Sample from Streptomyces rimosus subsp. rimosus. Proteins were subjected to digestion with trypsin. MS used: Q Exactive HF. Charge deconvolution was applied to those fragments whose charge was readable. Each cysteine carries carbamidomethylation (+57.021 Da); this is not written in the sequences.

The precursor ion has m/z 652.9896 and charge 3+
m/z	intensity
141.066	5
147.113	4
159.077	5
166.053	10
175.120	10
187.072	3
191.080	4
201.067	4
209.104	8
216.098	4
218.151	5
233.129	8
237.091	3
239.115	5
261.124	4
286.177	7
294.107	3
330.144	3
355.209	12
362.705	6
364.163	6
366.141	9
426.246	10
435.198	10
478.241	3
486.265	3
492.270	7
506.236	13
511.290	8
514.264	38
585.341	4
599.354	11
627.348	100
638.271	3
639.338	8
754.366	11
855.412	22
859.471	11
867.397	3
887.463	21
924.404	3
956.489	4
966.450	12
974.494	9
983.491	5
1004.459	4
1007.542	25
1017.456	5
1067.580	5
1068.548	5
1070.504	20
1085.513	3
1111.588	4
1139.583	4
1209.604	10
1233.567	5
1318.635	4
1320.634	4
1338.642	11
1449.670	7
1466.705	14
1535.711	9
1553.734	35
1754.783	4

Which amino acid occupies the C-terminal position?
Lysine [K].

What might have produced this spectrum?
RVEELPYSQTDFHHAK (99%)

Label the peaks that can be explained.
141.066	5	?
147.113	4	y1
159.077	5	?
166.053	10	?
175.120	10	?
187.072	3	?
191.080	4	?
201.067	4	?
209.104	8	int HA
216.098	4	int SQ
218.151	5	y2
233.129	8	int PY-CO
237.091	3	?
239.115	5	?
261.124	4	int PY
286.177	7	?
294.107	3	?
330.144	3	?
355.209	12	y3
362.705	6	b6++
364.163	6	?
366.141	9	?
426.246	10	?
435.198	10	?
478.241	3	?
486.265	3	a4
492.270	7	y4
506.236	13	?
511.290	8	?
514.264	38	b4
585.341	4	?
599.354	11	a5
627.348	100	b5
638.271	3	?
639.338	8	y5
754.366	11	y6
855.412	22	y7
859.471	11	a7
867.397	3	?
887.463	21	b7
924.404	3	?
956.489	4	b8-H2O
966.450	12	y8-NH3
974.494	9	b8
983.491	5	?
1004.459	4	?
1007.542	25	?
1017.456	5	?
1067.580	5	?
1068.548	5	?
1070.504	20	y9
1085.513	3	?
1111.588	4	?
1139.583	4	?
1209.604	10	?
1233.567	5	y10
1318.635	4	b11
1320.634	4	?
1338.642	11	?
1449.670	7	?
1466.705	14	?
1535.711	9	?
1553.734	35	?
1754.783	4	?

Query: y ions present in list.
y1, y2, y3, y4, y5, y6, y7, y9 and y10.

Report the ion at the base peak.
At m/z 627.348 the ion is b5, which denotes the first 5 residues (RVEEL), charge 1+.